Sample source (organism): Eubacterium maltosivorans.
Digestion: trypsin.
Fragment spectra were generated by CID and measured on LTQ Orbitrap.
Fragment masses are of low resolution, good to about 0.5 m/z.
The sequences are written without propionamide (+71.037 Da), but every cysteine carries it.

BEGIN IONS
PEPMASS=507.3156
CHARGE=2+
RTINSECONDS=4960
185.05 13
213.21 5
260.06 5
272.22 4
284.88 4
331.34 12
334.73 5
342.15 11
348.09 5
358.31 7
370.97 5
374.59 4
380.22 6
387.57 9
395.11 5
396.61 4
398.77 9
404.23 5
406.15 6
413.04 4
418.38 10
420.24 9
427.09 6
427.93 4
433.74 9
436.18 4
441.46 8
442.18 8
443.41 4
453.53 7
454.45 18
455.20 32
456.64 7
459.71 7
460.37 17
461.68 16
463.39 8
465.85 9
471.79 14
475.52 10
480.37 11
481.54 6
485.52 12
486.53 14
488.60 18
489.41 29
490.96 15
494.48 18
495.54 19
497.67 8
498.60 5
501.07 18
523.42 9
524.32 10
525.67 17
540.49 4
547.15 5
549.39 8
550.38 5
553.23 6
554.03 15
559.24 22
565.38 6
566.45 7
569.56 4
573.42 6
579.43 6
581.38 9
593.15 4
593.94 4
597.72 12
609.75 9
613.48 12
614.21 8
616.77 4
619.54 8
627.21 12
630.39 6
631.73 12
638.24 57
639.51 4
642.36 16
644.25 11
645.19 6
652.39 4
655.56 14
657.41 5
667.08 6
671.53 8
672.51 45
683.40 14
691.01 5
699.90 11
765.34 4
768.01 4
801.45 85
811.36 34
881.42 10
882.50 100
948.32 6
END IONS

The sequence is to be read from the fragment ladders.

Since the precursor at m/z 507.3156 has charge 2+, its neutral mass is 1012.617 Da.

y series read C-terminus first; origin at water plus a proton (19.018):
y? 331.34: +312.32 = perhaps R + R
y? 460.37: +129.03 = E
y? 559.24: +98.87 = V
y? 672.51: +113.27 = L/I
y? 801.45: +128.94 = E
Last y -> MH+ (whole peptide): 212.17 = a gap that fits D + P, or L/I + V (order open)

b-ion ladder, read starting at the N-terminus, from a single proton (1.007):
b2 213.21: +212.20 = a gap that fits D + P, or L/I + V (order open)
b3 342.15: +128.94 = E
b4 455.20: +113.05 = L/I
b6 683.40: +228.20 = a gap that fits D + L/I, or E + V, or M + P, or N + N (order open)
b7 811.36: +127.96 = K/Q
b8 882.50: +71.14 = A
From the last b ion to the whole peptide (MH+ - H2O): 113.11 = L/I

What the steps support is [212.20]ELVE(K/Q)AL; they leave the rest open. Any L could be I.

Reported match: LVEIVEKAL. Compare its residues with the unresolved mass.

212.20 = LV (calculated 212.152)
The peptide's calculated mass is 1012.617 Da.

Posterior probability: 99%
What each peak is: y3 331.34, y4 460.37, y5 559.24, y6 672.51, y7 801.45, b2 213.21, b3 342.15, b4 455.20, b6 683.40, b7 811.36, b8 882.50, a2 or y2-H2O 185.05